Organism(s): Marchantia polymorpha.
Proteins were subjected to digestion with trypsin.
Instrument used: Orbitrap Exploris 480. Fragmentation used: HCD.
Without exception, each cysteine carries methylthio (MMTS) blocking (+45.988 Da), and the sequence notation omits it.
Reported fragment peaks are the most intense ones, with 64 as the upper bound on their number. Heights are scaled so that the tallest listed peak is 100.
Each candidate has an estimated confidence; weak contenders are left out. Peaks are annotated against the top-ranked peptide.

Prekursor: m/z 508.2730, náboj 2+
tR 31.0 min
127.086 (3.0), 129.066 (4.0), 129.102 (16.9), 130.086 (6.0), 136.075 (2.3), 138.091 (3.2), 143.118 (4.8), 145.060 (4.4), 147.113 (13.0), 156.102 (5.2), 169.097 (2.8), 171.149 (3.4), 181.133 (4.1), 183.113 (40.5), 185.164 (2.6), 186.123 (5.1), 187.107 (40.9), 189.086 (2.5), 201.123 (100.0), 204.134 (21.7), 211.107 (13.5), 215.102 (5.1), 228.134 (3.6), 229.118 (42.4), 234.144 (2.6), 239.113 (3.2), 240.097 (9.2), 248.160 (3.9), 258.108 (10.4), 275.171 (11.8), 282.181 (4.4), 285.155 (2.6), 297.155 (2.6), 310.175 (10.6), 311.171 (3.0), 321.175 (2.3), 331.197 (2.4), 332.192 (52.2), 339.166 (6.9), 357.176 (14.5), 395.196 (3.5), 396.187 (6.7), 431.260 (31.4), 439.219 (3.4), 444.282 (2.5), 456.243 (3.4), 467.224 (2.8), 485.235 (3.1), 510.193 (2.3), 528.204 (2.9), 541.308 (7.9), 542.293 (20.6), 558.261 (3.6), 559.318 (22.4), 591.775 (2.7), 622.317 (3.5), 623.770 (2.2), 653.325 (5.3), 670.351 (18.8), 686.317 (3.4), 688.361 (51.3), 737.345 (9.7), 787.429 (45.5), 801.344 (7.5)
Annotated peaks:
  147.11 y1 +K
  204.13 y2 +G
  275.17 y3 +A
  332.19 y4 +G
  431.26 y5 +V
  559.32 y6 +Q
  688.36 y7 +E
  787.43 y8 +V
  229.12 b2 +EV
  129.10 y1-H2O
  130.09 y1-NH3
  186.12 y2-H2O
  187.11 y2-NH3
  542.29 y6-NH3
  670.35 y7-H2O
  211.11 b2-H2O
  310.18 b3-H2O
  439.22 b4-H2O
  201.12 a2
  129.07 GA internal
  228.13 QV internal
  240.10 EQ-H2O internal
  258.11 EQ internal
  285.16 QVG internal
  339.17 VEQ-H2O internal
  357.18 VEQ internal
  456.24 VVEQ internal
Assignment: EVVEQVGAGK [99%]
Mods: none
Elemental formula: C43H74N12O16
Precursor mass error: -3.1 ppm
Intensity explained: 77%
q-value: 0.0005
Organism: Marchantia polymorpha
Neutral mass: 1014.531 Da
Residues whose order the peaks leave open: E1-V2